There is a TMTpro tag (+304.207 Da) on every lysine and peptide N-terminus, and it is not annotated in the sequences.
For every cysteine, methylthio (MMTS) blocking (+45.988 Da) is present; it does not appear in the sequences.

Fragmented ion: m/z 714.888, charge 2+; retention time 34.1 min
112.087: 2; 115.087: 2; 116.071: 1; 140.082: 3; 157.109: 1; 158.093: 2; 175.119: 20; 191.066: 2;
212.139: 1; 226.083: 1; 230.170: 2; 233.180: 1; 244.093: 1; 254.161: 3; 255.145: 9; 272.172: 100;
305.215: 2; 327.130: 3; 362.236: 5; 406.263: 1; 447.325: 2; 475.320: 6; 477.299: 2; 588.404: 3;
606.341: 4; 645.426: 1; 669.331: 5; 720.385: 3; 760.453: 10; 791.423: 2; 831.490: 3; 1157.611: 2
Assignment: GLLGDAPNDPR (prob. 99%)
Molecular formula: C55[13C]7H102N16[15N]2O20
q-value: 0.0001
Order taken from the database: P7-D9
Identified fragments:
ion	m/z
immonium R-NH3	112.09
y1-H2O	157.11
y1-NH3	158.09
y1	175.12
int(GDA)	244.09
y2-H2O	254.16
y2-NH3	255.15
y2	272.17
whole tag	305.22
int(PND)	327.13
b1	362.24
a2	447.33
b2	475.32
b3	588.40
b4	645.43
y6	669.33
b5	760.45
b6	831.49
b9	1157.61

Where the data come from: Origin (species): Homo sapiens. Sample conditions: strain: LNCaP; material: nuclear lysate. The peptides come from proteins digested with trypsin. Mass spectrometer Orbitrap Exploris 480, fragmentation HCD.